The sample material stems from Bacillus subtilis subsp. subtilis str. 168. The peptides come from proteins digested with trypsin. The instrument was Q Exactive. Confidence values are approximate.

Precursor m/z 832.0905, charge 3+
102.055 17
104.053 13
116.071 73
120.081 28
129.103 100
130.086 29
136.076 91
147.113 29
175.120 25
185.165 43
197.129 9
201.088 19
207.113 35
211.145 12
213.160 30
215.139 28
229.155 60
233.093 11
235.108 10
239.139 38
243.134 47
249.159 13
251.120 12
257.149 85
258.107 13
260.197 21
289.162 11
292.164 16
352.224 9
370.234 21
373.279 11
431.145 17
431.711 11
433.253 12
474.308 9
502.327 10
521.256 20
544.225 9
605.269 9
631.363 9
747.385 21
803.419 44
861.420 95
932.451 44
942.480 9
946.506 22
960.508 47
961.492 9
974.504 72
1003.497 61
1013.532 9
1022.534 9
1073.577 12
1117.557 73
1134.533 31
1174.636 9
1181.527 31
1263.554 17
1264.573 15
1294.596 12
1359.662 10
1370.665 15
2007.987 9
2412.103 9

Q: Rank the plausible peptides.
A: RYLAENNIKIEM[+15.9949]AEGDEEILK
Conf.: 0.99

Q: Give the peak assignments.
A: 102.055 -> immonium E, 104.053 -> immonium M, 129.103 -> y1-H2O, 130.086 -> y1-NH3, 136.076 -> immonium Y, 147.113 -> y1, 258.107 -> internal-AEG, 260.197 -> y2, 373.279 -> y3, 433.253 -> b3, 502.327 -> y4, 631.363 -> y5, 747.385 -> b6, 803.419 -> y7, 861.420 -> b7, 932.451 -> y8, 946.506 -> a8, 974.504 -> b8, 1003.497 -> y9

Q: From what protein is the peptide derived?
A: 6-phospho-beta-glucosidase (V9XM14), residues 212 to 232.

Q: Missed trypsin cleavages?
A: The peptide has 2, after R1 and K9.